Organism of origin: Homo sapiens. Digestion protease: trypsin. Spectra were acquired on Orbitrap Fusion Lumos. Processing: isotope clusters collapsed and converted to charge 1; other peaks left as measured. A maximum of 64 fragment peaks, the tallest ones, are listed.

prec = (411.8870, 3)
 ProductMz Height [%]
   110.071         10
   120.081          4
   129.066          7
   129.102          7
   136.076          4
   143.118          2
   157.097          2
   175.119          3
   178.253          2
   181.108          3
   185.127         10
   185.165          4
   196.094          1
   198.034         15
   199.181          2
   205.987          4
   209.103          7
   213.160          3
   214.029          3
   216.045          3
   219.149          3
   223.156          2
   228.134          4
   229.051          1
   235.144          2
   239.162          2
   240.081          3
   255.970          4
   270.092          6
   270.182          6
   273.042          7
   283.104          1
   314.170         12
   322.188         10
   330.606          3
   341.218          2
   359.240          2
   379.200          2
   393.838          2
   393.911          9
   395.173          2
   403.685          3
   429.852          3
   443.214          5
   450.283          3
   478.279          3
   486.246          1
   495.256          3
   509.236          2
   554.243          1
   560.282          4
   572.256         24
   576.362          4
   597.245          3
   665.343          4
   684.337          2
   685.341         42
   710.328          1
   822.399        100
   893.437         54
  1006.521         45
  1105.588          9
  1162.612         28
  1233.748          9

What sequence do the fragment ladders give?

Precursor at m/z 411.8870 and 3+, hence neutral mass 1232.639 Da.

y fragments, read from the C-terminus, starting with one water and one proton (19.018):
y1 185.127: +166.109 = R(+10.01)
y2 314.170: +129.043 = E
y3 443.214: +129.044 = E
y4 572.256: +129.042 = E
y5 685.341: +113.085 = L/I
y6 822.399: +137.058 = H
y7 893.437: +71.038 = A
y8 1006.521: +113.084 = L/I
y9 1105.588: +99.067 = V
y10 1162.612: +57.024 = G
Beyond the last y ion, up to the whole peptide (MH+): 71.03 = A

b series, N-terminal residue first, counted from a proton (1.007):
b(n) 129.066: +128.059 = possibly Q, or A + G
b(n) 228.134: +99.068 = V
b(n) 341.218: +113.084 = L/I

The match is the peptide AGVLAHLEEER(+10). Its calculated mass is 1232.639 Da. The steps do not tell L from I, so the letters chosen there are not shown by the ladders.

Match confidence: very strong, 99%
Peak assignments: 185.127 is y1, 314.170 is y2, 443.214 is y3, 572.256 is y4, 685.341 is y5, 822.399 is y6, 893.437 is y7, 1006.521 is y8, 1105.588 is y9, 1162.612 is y10, 129.066 is b2, 228.134 is b3, 341.218 is b4, 554.243 is y4-H2O, 129.102 is internal-GV-CO, 157.097 is internal-GV, 181.108 is internal-AH-CO, 185.165 is internal-VL-CO, 209.103 is internal-AH, 213.160 is internal-VL, 270.182 is internal-GVL, 322.188 is internal-LAH, 509.236 is internal-HLEE, 110.071 is imm H